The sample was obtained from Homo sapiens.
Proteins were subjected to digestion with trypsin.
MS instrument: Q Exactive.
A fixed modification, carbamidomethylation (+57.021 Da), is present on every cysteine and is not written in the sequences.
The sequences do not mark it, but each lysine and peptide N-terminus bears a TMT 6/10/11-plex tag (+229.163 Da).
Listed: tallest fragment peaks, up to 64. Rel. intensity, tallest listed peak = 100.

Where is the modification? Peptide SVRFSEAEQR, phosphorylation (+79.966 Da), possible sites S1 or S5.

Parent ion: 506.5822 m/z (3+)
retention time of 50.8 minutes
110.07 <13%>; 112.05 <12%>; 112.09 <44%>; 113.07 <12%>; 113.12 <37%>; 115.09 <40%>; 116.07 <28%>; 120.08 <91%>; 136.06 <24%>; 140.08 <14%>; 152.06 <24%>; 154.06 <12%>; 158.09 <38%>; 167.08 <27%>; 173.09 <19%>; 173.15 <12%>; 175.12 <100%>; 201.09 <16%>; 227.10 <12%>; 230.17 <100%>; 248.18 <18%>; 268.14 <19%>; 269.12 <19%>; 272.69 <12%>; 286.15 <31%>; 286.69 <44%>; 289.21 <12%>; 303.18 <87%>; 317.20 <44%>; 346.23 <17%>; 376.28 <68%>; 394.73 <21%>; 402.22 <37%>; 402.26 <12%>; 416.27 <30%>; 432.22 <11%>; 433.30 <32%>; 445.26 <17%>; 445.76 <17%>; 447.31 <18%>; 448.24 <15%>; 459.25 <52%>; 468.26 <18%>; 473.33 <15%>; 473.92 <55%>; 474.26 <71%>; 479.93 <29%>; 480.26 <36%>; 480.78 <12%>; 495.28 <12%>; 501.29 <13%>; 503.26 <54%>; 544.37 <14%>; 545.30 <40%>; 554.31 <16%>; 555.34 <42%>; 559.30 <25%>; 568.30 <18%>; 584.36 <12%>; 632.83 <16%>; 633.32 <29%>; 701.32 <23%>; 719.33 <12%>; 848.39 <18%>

Checked against b3²⁺ at 286.69, b1 at 317.20 and b2 at 416.27: S5 fits, no fit for S1. S5 is the modified position, so the peptide reads SVRFS[+79.9663]EAEQR.

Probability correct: 99%
Annotation: y1 (175.12); tag ion (230.17); imm F (120.08); y2 (303.18); parent-H3PO4³⁺ isotope (474.26); parent-H3PO4³⁺ (473.92); y4 (503.26); b6-H3PO4²⁺ (459.25); imm R-NH3 (112.09); b1 (317.20); b3²⁺ (286.69); b3-NH3 (555.34); y1-NH3 (158.09); y2-NH3 (286.15); b2 (416.27); b8-H3PO4²⁺ (559.30); y6-H3PO4 (701.32); b5-H3PO4²⁺ (394.73); internal EA-CO (173.09); y7-H3PO4 (848.39); internal EA (201.09); a1 (289.21); y3 (432.22)